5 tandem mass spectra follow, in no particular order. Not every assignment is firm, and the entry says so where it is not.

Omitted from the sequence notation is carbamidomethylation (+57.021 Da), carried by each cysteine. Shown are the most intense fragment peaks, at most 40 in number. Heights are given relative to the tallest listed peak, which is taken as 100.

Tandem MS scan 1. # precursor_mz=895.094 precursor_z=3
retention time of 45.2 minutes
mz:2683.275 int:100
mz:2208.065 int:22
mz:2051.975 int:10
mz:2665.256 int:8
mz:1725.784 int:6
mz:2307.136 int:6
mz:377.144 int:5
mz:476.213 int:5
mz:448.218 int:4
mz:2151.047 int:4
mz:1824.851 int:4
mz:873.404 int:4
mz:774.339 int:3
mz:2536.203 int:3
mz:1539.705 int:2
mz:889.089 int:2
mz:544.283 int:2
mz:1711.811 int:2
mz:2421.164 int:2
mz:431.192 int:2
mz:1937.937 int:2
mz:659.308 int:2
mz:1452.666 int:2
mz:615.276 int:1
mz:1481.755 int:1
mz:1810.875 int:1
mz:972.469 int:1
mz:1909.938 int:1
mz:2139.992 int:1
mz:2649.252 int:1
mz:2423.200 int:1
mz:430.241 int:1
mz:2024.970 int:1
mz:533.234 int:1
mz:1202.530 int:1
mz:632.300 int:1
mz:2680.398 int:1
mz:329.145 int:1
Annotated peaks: 329.145 [int N[+0.9840]NV] | 377.144 [b3] | 430.241 [y4] | 448.218 [a4] | 476.213 [b4] | 533.234 [b5] | 544.283 [y5] | 615.276 [b6-NH3] | 632.300 [b6] | 659.308 [y6] | 774.339 [y7] | 873.404 [y8] | 889.089 [precursor-H2O+++] | 972.469 [y9] | 1202.530 [y11] | 1452.666 [y13] | 1481.755 [b13] | 1539.705 [y14] | 1711.811 [b15] | 1725.784 [y15] | 1810.875 [b16] | 1824.851 [y16] | 1909.938 [b17] | 1937.937 [y17] | 2024.970 [b18] | 2051.975 [y18] | 2139.992 [b19] | 2151.047 [y19] | 2208.065 [y20] | 2307.136 [y21] | 2421.164 [y22] | 2536.203 [y23] | 2683.275 [precursor]
Candidate: FN[+0.9840]NVGVNLVWSHLDDVVDDNPASR (prob. 0.55); alternatively FNN[+0.9840]VGVNLVWSHLDDVVDDNPASR (prob. 0.45)

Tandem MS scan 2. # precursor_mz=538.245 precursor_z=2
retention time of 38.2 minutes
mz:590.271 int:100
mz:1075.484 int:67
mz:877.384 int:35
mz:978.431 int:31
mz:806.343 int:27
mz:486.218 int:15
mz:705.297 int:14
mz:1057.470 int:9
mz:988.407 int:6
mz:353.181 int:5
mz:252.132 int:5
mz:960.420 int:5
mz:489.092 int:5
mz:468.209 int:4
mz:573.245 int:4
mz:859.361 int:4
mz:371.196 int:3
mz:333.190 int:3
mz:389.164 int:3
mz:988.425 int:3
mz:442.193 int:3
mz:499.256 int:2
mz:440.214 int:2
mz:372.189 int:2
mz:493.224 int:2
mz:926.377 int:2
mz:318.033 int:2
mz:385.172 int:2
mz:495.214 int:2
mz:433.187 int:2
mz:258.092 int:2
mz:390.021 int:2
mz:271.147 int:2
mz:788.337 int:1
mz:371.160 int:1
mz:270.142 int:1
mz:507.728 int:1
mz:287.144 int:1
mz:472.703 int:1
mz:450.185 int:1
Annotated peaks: 252.132 [b3-H2O] | 258.092 [int PC] | 270.142 [b3] | 333.190 [y3] | 353.181 [b4-H2O] | 371.196 [b4] | 385.172 [int ATDP] | 389.164 [int TATD] | 468.209 [b5-H2O] | 486.218 [b5] | 493.224 [y4] | 573.245 [y5-NH3] | 590.271 [y5] | 705.297 [y6] | 788.337 [y7-H2O] | 806.343 [y7] | 859.361 [y8-H2O] | 877.384 [y8] | 960.420 [y9-H2O] | 978.431 [y9] | 1075.484 [precursor]
Candidate: PTATDPCSAR (prob. 0.99)
Molecular formula: C42H70N14O17S
Theoretical neutral mass: 1074.4764 Da
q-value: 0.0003

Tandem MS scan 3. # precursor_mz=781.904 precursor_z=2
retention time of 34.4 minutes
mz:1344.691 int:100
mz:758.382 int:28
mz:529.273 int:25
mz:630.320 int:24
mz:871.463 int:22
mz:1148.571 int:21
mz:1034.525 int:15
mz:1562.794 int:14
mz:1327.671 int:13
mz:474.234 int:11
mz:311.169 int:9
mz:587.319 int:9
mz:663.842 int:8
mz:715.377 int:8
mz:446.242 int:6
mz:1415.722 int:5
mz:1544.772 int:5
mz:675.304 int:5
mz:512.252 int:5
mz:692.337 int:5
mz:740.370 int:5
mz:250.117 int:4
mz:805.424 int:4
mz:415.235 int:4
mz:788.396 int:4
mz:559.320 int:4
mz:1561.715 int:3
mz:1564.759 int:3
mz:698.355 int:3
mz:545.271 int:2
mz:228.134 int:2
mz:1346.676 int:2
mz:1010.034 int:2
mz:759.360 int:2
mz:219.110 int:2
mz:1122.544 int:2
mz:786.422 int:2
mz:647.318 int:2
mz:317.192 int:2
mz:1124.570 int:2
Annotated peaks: 219.110 [b2] | 311.169 [int PVN] | 415.235 [b4] | 474.234 [int PVNY] | 512.252 [b5-NH3] | 529.273 [b5] | 587.319 [int PVNYI] | 630.320 [y5] | 663.842 [y11-H2O++] | 675.304 [b6-NH3] | 692.337 [b6] | 715.377 [int PVNYIQ] | 740.370 [y6-H2O] | 758.382 [y6] | 788.396 [b7-NH3] | 805.424 [b7] | 871.463 [y7] | 1034.525 [b9] | 1148.571 [y9] | 1327.671 [y11-NH3] | 1344.691 [y11] | 1415.722 [y12] | 1562.794 [precursor]
Candidate: FAPVNYIQTPQER (prob. 0.99)
Molecular formula: C71H107N19O21
Theoretical neutral mass: 1561.7889 Da
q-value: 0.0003

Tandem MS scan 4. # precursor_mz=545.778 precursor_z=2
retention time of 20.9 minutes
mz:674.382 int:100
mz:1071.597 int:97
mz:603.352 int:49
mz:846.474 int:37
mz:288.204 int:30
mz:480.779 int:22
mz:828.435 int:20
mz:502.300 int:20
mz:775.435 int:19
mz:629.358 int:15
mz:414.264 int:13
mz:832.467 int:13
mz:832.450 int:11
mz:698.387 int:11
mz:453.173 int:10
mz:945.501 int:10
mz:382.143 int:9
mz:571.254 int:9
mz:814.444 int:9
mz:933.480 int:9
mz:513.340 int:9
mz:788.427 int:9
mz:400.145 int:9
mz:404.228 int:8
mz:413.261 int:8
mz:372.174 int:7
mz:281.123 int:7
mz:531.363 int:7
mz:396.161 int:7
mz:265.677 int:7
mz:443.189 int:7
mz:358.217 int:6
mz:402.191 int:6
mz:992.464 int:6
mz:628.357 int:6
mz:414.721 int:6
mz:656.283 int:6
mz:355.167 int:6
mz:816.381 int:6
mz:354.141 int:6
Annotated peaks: 288.204 [y2] | 400.145 [b5-NH3] | 502.300 [y4] | 571.254 [b7-H2O] | 603.352 [y5] | 674.382 [y6] | 775.435 [y7] | 814.444 [y8-H2O] | 832.450 [y8]
Candidate: GSNGTATVDLR (prob. 0.99)
Molecular formula: C43H75N15O18
Theoretical neutral mass: 1089.5415 Da
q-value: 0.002

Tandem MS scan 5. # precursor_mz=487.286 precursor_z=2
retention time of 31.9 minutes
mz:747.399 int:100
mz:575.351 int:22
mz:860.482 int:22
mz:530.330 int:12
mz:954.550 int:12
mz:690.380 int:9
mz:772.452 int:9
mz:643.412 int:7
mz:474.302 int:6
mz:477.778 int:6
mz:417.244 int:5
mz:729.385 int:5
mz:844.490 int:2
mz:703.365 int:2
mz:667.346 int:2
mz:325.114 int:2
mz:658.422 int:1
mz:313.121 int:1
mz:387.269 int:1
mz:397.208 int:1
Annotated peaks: 387.269 [y3] | 474.302 [y4] | 575.351 [y5] | 690.380 [y6] | 729.385 [y7-H2O] | 747.399 [y7] | 860.482 [y8]
Candidate: LLGDTSLVR (prob. 0.99)
Molecular formula: C42H76N12O14
Theoretical neutral mass: 972.5604 Da
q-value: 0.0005

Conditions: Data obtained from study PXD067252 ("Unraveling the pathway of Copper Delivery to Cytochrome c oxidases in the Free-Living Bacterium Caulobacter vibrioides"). The biological source of the sample is Caulobacter vibrioides NA1000. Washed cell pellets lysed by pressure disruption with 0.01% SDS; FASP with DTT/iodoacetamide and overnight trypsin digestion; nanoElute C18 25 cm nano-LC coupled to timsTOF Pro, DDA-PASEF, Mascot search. Proteins were digested with trypsin. Instrument = timsTOF Pro.